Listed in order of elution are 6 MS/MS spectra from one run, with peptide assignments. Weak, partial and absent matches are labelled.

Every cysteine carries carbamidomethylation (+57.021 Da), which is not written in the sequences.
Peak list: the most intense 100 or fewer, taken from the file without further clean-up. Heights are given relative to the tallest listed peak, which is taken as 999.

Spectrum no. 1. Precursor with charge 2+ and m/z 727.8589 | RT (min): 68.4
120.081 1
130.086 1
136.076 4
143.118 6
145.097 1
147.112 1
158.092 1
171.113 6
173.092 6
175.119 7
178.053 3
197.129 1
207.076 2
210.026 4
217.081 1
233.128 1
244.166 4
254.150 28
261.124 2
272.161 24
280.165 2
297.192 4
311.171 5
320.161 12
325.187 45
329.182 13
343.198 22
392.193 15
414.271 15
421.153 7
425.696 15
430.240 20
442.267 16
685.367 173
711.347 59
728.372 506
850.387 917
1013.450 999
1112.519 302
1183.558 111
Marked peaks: immonium Y (136.076) | a2 (143.118) | internal TA-CO (145.097) | y1-NH3 (158.092) | b2 (171.113) | internal TA (173.092) | y1 (175.119) | internal YP-CO (233.128) | a3 (244.166) | b3-H2O (254.150) | internal YP (261.124) | b3 (272.161) | b4-H2O (325.187) | b4 (343.198) | a5 (414.271) | internal PYC (421.153) | y7^2 (425.696) | y4 (430.240) | b5 (442.267) | y7 (850.387) | y8 (1013.450) | y9 (1112.519) | y10 (1183.558)
ID: GITAVYPYCPTGR
Conf.: probable
Runners-up: -

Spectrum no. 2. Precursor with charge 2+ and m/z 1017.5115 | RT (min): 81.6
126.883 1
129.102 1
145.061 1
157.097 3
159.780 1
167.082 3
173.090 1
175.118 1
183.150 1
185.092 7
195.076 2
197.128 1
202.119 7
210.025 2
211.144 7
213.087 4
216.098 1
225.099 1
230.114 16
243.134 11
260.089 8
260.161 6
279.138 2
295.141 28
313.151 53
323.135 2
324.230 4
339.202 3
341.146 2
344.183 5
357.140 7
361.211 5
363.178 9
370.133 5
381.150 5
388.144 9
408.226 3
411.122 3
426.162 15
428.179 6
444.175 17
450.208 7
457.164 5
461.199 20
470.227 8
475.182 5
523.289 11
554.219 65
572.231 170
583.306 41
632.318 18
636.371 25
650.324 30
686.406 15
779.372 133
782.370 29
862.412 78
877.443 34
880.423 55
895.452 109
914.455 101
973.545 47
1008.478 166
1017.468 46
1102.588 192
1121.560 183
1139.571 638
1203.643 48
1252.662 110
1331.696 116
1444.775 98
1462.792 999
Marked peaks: b2 (145.061) | internal PS-CO (157.097) | internal PS-H2O (167.082) | internal PL-CO (183.150) | internal PS (185.092) | internal TQ-CO (202.119) | internal PL (211.144) | internal DP (213.087) | internal SQ (216.098) | internal HS (225.099) | internal TQ (230.114) | y2-NH3 (243.134) | b3 (260.089) | y2 (260.161) | internal PSQ-H2O (295.141) | internal PSQ (313.151) | internal PLL (324.230) | internal QPL (339.202) | y3-NH3 (344.183) | b4 (357.140) | y3 (361.211) | internal PQH (363.178) | b5-H2O (426.162) | internal DPSQ (428.179) | b5 (444.175) | internal PQHS (450.208) | internal PSQPL (523.289) | b6-H2O (554.219) | b6 (572.231) | internal PSQPLL (636.371) | internal PQHSSL (650.324) | b8 (782.370) | b9-H2O (877.443) | b9 (895.452) | y8 (914.455) | y10-H2O (1121.560) | y10 (1139.571) | y11 (1252.662) | y13-H2O (1444.775) | y13 (1462.792)
ID: SGDPSQPLLPQHSSLETQL
Conf.: probable
Runners-up: -

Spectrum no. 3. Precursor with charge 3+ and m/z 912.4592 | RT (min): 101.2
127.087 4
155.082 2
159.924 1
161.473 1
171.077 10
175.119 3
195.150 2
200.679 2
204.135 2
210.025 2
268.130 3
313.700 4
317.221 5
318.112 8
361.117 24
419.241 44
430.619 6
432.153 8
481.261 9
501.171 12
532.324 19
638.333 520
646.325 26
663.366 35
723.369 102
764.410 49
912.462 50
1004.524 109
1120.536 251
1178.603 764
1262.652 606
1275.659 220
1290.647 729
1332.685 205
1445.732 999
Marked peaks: internal PG-CO (127.087) | internal PG (155.082) | b2 (171.077) | y1 (175.119) | b3 (268.130) | y3 (419.241) | y4 (532.324) | y11^2 (638.333) | y5 (663.366) | y13^2 (723.369) | b8 (764.410) | precursor^3 (912.462) | b12 (1120.536) | y10 (1178.603) | a14 (1262.652) | y11 (1275.659) | b14 (1290.647) | y12 (1332.685) | y13 (1445.732)
ID: GP(ox)PGRP(ox)GLP(ox)GADGLP(ox)GPP(ox)GTMLMLPFR
Conf.: outside chance
Runners-up: GPP(ox)GRP(ox)GLP(ox)GADGLP(ox)GPPGTM(ox)LMLPFR, outside chance
The fragments leave the site open.

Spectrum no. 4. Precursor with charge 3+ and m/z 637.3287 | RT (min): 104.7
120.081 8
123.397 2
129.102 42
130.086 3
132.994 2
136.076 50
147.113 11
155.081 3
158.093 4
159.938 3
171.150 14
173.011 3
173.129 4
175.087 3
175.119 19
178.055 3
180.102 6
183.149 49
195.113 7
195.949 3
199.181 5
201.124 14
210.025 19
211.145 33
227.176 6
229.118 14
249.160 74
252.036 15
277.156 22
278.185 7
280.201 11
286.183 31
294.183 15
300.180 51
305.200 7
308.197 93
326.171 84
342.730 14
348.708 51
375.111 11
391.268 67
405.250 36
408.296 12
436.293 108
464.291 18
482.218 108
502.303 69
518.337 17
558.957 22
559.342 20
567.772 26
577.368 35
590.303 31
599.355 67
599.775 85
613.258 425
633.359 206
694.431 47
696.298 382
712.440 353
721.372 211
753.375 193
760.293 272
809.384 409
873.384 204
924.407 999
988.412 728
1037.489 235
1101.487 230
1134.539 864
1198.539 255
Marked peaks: immonium F (120.081) | immonium Y (136.076) | y1-NH3 (158.093) | y1 (175.119) | internal PI-CO (183.149) | internal PP (195.113) | internal LD-CO (201.124) | internal PI (211.145) | internal LD (229.118) | a2 (249.160) | b2 (277.156) | b5^2 (300.180) | internal PPI (308.197) | internal PLD (326.171) | b3 (405.250) | internal LKPP (436.293) | y3 (482.218) | b4 (502.303) | internal PPIPL (518.337) | y9-CH4SO^2 (567.772) | b5 (599.355) | y9^2 (599.775) | y4 (613.258) | internal PPIPLD (633.359) | b6-H2O (694.431) | y5-CH4SO (696.298) | b6 (712.440) | y12-CH4SO^2 (721.372) | y12^2 (753.375) | y5 (760.293) | y6-CH4SO (809.384) | y6 (873.384) | y7-CH4SO (924.407) | y7 (988.412) | y8-CH4SO (1037.489) | y8 (1101.487) | y9-CH4SO (1134.539) | y9 (1198.539)
ID: YLKPPIPLDLM(ox)MCFR
Conf.: secure
Runners-up: -

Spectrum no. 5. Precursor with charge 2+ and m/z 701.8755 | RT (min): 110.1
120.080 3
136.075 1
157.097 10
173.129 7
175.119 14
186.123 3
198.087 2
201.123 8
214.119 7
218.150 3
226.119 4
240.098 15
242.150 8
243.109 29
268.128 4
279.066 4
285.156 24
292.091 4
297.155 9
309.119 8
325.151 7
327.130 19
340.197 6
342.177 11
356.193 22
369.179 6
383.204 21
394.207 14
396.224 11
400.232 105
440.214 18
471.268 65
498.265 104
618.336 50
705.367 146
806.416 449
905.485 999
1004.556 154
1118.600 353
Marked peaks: immonium F (120.080) | b1 (157.097) | internal VT-CO (173.129) | y1 (175.119) | internal NV-CO (186.123) | internal VT (201.123) | internal NV (214.119) | internal PQ (226.119) | internal QN (243.109) | b2-NH3 (268.128) | b2 (285.156) | internal APQ (297.155) | internal QNV (342.177) | y3-NH3 (383.204) | y3 (400.232) | y4 (471.268) | b4 (498.265) | y5 (618.336) | y6 (705.367) | y7 (806.416) | y8 (905.485) | y9 (1004.556) | y10 (1118.600)
ID: (carb)-IQNVVTSFAPQR
Conf.: probable
Runners-up: -

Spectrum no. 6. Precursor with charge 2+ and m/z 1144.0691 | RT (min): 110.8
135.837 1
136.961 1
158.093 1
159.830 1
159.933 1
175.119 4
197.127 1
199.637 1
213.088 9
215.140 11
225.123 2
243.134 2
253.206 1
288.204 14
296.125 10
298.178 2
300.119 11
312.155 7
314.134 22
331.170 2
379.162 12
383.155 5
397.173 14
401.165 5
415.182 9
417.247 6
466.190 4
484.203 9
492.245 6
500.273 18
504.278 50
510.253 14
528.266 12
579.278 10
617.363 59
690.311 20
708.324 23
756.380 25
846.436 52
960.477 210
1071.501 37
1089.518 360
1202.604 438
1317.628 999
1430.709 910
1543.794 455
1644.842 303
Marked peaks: y1-NH3 (158.093) | y1 (175.119) | internal PD (213.088) | a2 (215.140) | b2-H2O (225.123) | b2 (243.134) | y2 (288.204) | internal PDT-H2O (296.125) | internal ISP (298.178) | internal SPD (300.119) | b3-H2O (312.155) | internal PDT (314.134) | internal SPDT (401.165) | internal PDTT (415.182) | y3 (417.247) | y4 (504.278) | internal PDTTL (528.266) | y5 (617.363) | y7 (846.436) | y8 (960.477) | y9-H2O (1071.501) | y9 (1089.518) | y10 (1202.604) | y11 (1317.628) | y12 (1430.709) | y13 (1543.794) | y14 (1644.842)
ID: EISPDTTLLDLQ(deam)NNDISELR
Conf.: probable
Runners-up: -

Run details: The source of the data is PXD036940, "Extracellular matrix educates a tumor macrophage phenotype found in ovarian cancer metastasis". Sample origin: Homo sapiens. The study asks whether the tumor extracellular matrix directly educates tumor-associated macrophage phenotypes in ovarian cancer omental metastasis. Patient metastatic tissues were decellularized, and their ECM composition was profiled by ECM-focused proteomics; these profiles were grouped into ECM composition groups and related to disease score and immune cell counts. Monocytes were then cultured on the decellularized tissues. Sample conditions: clinical group: ovarian cancer metastasis; extract: ECM enrichment, urea solubilization, trypsin digest. Protease: trypsin. The spectra were recorded on Q Exactive.